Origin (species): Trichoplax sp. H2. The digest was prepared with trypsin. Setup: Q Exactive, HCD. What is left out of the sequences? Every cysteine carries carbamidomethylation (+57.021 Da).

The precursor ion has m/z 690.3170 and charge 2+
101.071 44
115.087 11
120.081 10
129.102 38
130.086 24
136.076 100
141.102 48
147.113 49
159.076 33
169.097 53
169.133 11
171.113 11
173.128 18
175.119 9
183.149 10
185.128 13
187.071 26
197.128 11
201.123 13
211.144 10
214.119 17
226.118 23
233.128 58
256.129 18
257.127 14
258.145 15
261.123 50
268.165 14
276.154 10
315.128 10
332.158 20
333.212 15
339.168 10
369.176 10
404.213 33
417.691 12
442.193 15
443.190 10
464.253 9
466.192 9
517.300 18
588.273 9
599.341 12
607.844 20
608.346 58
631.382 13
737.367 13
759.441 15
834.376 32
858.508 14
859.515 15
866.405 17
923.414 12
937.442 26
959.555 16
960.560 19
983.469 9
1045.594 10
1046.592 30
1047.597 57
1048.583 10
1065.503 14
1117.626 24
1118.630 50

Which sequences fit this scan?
{"DAQQAESWMSVK": 0.99}

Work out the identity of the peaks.
147.113 = y1 | 333.212 = y3 | 464.253 = y4 | 737.367 = y6 | 866.405 = y7 | 937.442 = y8 | 1065.503 = y9 | 187.071 = b2 | 315.128 = b3 | 443.190 = b4 | 129.102 = y1-H2O | 130.086 = y1-NH3 | 588.273 = y10-H2O(2+) | 159.076 = a2 | 101.071 = imm. Q
Probable co-eluting peptide: YPASTVQILGAEK, charge 2, m/z 688.87; its peaks: 261.123 = b2 | 276.154 = y2 | 332.158 = b3 | 404.213 = y4 | 517.300 = y5 | 1045.594 = y10